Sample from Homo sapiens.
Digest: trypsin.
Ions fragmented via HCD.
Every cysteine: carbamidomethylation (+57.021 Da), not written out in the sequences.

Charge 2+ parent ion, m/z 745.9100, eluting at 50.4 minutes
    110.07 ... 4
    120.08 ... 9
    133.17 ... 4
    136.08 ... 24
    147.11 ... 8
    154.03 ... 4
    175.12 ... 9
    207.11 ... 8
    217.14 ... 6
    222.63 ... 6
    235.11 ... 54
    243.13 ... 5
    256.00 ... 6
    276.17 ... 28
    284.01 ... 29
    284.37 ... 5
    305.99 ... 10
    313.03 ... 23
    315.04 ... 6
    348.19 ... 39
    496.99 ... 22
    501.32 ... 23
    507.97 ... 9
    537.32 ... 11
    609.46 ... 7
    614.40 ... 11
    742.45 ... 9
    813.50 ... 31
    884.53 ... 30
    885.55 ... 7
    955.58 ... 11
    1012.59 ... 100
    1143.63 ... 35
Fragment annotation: 175.12 (y1), 501.32 (y5), 614.40 (y6), 742.45 (y7), 813.50 (y8), 884.53 (y9), 955.58 (y10), 1012.59 (y11), 1143.63 (y12), 235.11 (b2), 348.19 (b3), 207.11 (a2), 136.08 (immonium Y)
Top candidate: YALMGAAAQLGGIVR - 90%
Modified residues: none
Share of listed intensity explained: 65%
Bonds covered: 10 of 14
Source protein: H(+)/Cl(-) exchange transporter 7 (CLCN7, P51798)
Taxon: Homo sapiens
Observed mass: 1489.805 Da
Stretches of unproven order: Y1-A2, G11-V14